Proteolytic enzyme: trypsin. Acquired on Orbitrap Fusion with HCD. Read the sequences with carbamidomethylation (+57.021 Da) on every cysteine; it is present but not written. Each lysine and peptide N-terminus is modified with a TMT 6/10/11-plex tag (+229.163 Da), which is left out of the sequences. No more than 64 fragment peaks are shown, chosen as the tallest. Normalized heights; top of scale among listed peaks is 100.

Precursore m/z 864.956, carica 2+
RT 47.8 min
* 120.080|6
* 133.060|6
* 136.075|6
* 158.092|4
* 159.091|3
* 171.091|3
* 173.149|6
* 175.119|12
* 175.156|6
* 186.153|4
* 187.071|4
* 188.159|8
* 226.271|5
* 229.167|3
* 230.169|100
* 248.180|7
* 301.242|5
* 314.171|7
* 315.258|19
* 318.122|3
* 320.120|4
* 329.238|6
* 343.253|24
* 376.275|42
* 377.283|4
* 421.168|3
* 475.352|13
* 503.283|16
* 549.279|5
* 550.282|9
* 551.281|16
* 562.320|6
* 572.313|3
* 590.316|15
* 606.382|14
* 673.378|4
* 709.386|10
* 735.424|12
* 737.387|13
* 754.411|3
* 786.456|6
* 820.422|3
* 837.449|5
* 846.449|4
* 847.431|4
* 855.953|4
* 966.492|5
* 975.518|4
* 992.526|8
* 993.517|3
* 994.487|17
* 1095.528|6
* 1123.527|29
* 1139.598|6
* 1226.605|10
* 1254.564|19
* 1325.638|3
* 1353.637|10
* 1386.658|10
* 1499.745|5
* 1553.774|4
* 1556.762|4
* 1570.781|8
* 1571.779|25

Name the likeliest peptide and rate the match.
LCSFQEEMVK
Certainty: high

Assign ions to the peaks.
376.28 [y1]; 606.38 [y3]; 735.42 [y4]; 992.53 [y6]; 1139.60 [y7]; 1386.66 [y9]; 343.25 [b1]; 503.28 [b2]; 590.32 [b3]; 737.39 [b4]; 994.49 [b6]; 1123.53 [b7]; 1254.56 [b8]; 1353.64 [b9]; 846.45 [y5-H2O]; 847.43 [b5-H2O]; 315.26 [a1]; 562.32 [a3]; 709.39 [a4]; 966.49 [a6]; 1095.53 [a7]; 1325.64 [a9]; 855.95 [precursor-H2O++]; 120.08 [imm. F]; 230.17 [tag ion]

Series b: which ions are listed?
b1, b2, b3, b4, b6, b7, b8 and b9.

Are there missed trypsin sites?
Missed cleavages: none.